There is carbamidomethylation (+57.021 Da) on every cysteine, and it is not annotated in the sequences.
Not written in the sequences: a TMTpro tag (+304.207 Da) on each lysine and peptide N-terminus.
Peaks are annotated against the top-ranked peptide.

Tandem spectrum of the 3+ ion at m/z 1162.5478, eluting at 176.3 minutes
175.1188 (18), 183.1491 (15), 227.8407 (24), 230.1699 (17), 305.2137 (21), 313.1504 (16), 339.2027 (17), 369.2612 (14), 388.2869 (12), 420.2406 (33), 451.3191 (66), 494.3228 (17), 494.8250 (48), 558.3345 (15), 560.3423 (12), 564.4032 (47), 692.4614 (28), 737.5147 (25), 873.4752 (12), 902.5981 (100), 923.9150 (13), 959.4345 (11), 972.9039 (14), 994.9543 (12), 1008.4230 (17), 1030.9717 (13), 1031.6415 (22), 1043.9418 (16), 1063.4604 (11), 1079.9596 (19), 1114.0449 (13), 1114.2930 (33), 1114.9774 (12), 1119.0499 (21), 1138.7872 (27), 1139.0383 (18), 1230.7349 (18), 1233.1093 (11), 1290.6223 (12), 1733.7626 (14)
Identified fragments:
- y5, 902.60
- y1, 451.32
- y2, 564.40
- b1, 420.24
- y3, 692.46
- y6, 1031.64
- tag ion, 305.21
- y8, 1230.73
- int(PLQ), 339.20
- b15-H3PO4²⁺, 1008.42
- b16-H3PO4²⁺, 1043.94
- b14-H3PO4²⁺, 972.90
- b18-H3PO4²⁺, 1114.98
- b5-H3PO4, 873.48
Matches:
1. DIRS(ph)DVEESDSS(ph)EEAAAAQEPLQLK, 0.20
2. DIRS(ph)DVEESDS(ph)SEEAAAAQEPLQLK, 0.15
3. DIRSDVEESDS(ph)S(ph)EEAAAAQEPLQLK, 0.15
4. DIRS(ph)DVEES(ph)DSSEEAAAAQEPLQLK, 0.15

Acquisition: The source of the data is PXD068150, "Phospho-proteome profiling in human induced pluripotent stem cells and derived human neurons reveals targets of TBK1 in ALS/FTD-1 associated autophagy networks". Sample origin: Homo sapiens. The sample: method: TMTpro 18-plex, Orbitrap HCD MS2. For digestion, trypsin was used. Fragmentation method: HCD.